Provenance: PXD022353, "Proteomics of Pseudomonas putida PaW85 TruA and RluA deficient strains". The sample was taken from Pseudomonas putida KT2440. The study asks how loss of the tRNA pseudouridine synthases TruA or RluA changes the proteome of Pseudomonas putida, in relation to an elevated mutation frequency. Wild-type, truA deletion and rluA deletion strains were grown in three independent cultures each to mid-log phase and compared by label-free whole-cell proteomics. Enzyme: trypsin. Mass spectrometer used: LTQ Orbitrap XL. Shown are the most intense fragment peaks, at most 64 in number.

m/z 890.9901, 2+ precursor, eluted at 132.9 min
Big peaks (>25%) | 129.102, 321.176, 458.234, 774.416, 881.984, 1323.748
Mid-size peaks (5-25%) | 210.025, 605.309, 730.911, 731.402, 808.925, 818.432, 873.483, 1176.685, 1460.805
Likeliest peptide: LLAVRPYVTYFHSSK, 0.90
Modified residues: none; Elemental formula: C85H129N21O21; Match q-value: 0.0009; Organism: Pseudomonas putida; Observed mass: 1779.966 Da; Stretches of unproven order: L1-Y10, S14-K15
Peak labels: {"y1-H2O": 129.102, "y3": 321.176, "y4": 458.234, "y5": 605.309, "b12++": 730.911, "b13++": 774.416, "b14-H2O++": 808.925, "parent-H2O++": 881.984, "b10": 1176.685, "b11": 1323.748, "b12": 1460.805}